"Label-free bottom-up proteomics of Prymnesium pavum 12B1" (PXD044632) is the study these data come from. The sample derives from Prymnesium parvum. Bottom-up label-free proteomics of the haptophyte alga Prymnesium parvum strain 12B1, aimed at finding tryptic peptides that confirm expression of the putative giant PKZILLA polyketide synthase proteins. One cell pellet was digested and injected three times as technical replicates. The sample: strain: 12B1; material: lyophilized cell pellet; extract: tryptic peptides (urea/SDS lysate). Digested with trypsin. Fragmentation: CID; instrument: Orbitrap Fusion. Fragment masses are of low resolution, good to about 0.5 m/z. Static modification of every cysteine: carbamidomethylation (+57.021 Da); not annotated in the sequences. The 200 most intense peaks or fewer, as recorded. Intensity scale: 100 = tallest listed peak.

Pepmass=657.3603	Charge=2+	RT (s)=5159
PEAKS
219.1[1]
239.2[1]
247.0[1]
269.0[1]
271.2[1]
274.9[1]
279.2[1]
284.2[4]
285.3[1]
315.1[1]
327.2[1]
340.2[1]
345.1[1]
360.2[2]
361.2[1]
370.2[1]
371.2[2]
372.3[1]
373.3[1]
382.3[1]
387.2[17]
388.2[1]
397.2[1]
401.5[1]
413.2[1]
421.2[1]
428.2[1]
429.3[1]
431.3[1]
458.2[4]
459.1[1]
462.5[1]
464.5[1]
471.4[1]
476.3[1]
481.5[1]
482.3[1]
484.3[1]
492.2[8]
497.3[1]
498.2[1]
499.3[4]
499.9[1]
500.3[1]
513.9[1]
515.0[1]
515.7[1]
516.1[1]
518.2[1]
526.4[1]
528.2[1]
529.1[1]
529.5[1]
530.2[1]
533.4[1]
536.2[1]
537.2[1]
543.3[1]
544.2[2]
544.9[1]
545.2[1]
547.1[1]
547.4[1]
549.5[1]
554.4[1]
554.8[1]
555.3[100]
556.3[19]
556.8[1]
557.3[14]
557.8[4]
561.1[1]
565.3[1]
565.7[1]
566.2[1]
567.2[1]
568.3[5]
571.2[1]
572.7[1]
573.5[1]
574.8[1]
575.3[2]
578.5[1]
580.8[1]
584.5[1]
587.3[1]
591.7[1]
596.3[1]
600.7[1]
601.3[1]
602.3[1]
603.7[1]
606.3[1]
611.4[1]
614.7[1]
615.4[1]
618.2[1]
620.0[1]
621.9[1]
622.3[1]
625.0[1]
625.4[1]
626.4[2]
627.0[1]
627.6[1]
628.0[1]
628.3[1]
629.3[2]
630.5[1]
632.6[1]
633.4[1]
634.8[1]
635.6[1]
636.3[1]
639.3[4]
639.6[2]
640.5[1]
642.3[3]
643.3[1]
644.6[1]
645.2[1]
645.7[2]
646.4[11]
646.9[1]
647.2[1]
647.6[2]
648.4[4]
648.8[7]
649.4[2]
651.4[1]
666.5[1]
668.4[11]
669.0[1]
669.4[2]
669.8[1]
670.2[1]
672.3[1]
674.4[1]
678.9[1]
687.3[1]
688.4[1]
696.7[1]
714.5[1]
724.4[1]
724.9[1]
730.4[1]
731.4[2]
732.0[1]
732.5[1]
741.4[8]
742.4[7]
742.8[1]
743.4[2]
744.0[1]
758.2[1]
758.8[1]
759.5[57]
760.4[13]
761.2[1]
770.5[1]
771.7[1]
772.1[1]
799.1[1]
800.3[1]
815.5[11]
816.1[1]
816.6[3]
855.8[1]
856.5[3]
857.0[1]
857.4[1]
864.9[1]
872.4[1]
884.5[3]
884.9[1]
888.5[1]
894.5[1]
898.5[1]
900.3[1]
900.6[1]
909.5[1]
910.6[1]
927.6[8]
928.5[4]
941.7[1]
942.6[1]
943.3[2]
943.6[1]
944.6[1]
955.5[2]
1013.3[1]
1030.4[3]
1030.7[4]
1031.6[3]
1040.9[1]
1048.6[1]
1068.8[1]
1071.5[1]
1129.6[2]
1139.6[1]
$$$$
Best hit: ALVSQFIPAPDR - 0.99
Modified residues: none | Precursor error: -6.0 ppm | Share of listed intensity explained: 57% | Bond coverage: 6 of 11 | Protein: 20 kDa chaperonin, chloroplastic (AB1Y20_011501, A0AB34IG45) | Taxon: Prymnesium parvum | Observed mass: 1312.706 Da
Labelled peaks: 387.2 (y(3)), 458.2 (y(4)), 555.3 (y(5)), 668.4 (y(6)), 815.5 (y(7)), 284.2 (b(3)), 499.3 (b(5)), 646.4 (b(6)), 759.5 (b(7)), 856.5 (b(8)), 927.6 (b(9)), 741.4 (b(7)-H2O), 648.4 (precursor-H2O^2+), 388.2 (y(3) isotope), 459.1 (y(4) isotope), 556.3 (y(5) isotope), 760.4 (b(7) isotope), 928.5 (b(9) isotope)